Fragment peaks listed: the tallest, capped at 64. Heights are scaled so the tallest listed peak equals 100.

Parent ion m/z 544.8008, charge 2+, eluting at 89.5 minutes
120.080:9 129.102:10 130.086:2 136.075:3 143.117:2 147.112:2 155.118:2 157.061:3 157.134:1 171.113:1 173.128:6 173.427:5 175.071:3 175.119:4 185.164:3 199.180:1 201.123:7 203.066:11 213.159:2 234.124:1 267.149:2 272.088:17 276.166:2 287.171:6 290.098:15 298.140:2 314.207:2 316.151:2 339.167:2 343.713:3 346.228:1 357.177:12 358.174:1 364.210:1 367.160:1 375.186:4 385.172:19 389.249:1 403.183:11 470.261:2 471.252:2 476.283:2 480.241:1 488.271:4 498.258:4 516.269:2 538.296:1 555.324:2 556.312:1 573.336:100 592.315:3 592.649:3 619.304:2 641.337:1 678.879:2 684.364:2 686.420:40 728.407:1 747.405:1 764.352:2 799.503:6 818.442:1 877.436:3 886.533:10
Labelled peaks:
* 175.119 = y1 +R
* 276.166 = y2 +T
* 389.249 = y3 +I
* 476.283 = y4 +S
* 573.336 = y5 +P
* 287.171 = y5++
* 686.420 = y6 +L
* 343.713 = y6++
* 799.503 = y7 +I
* 886.533 = y8 +S
* 203.066 = b2 +SD
* 290.098 = b3 +S
* 403.183 = b4 +I
* 516.269 = b5 +L
* 555.324 = y5-H2O
* 556.312 = y5-NH3
* 272.088 = b3-H2O
* 385.172 = b4-H2O
* 498.258 = b5-H2O
* 175.071 = a2
* 375.186 = a4
* 488.271 = a5
* 173.128 = internal-SI-CO
* 201.123 = internal-SI
* 298.140 = internal-DSI-H2O
* 314.207 = internal-SIL
* 316.151 = internal-DSI
What it could be: {"SDSILPSITR": 0.99}
PTMs: none
Monoisotopic mass: 1087.5873 Da
Precursor error: -0.3 ppm

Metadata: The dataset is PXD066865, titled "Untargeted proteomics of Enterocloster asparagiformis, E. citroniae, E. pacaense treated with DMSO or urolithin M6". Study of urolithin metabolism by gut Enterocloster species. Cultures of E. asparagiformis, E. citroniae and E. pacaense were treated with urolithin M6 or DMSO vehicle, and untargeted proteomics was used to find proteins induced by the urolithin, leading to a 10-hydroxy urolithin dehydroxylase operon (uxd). Digested with trypsin. Instrument for these spectra: Orbitrap Fusion.